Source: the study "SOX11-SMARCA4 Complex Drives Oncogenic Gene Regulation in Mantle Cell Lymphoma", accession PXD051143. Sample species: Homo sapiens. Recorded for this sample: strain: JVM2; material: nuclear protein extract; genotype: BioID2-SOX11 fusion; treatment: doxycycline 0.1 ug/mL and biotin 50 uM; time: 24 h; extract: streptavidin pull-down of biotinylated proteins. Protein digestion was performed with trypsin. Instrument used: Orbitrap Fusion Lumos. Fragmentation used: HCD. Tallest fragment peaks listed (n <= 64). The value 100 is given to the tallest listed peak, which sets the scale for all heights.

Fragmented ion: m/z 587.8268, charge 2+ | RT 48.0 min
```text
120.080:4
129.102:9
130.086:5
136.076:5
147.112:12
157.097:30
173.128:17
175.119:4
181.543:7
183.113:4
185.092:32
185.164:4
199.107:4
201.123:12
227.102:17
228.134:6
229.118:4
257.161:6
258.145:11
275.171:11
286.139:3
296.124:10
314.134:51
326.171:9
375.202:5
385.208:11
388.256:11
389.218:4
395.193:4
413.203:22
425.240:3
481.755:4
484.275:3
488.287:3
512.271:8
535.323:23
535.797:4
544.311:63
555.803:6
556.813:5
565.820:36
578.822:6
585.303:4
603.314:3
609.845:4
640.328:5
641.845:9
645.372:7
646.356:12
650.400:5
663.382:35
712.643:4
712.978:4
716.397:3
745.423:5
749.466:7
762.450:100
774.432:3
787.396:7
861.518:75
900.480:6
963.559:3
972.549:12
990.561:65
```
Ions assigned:
147.112	y1
275.171	y2
388.256	y3
535.323	y4
663.382	y5
762.450	y6
861.518	y7
990.561	y8
544.311	y9++
185.092	b2
314.134	b3
413.203	b4
512.271	b5
640.328	b6
787.396	b7
900.480	b8
129.102	y1-H2O
130.086	y1-NH3
257.161	y2-H2O
258.145	y2-NH3
646.356	y5-NH3
745.423	y6-NH3
972.549	y8-H2O
535.797	y9-NH3++
296.124	b3-H2O
395.193	b4-H2O
157.097	a2
286.139	a3
385.208	a4
484.275	a5
578.822	precursor-H2O++
199.107	int PE-CO
201.123	int EV-CO
227.102	int PE
228.134	int VQ
229.118	int EV
326.171	int PEV
375.202	int VQF
389.218	int QFL
425.240	int PEVV
488.287	int VQFL
120.080	F immonium
Leading candidate: SPEVVQFLQK
Match probability: 0.99
Next best: nothing close
Modified residues: none
Elemental formula: C54H87N13O16
Calculated mass: 1173.6394 Da
Mass error: -0.3 ppm
Species: Homo sapiens
Order not shown by the fragments: none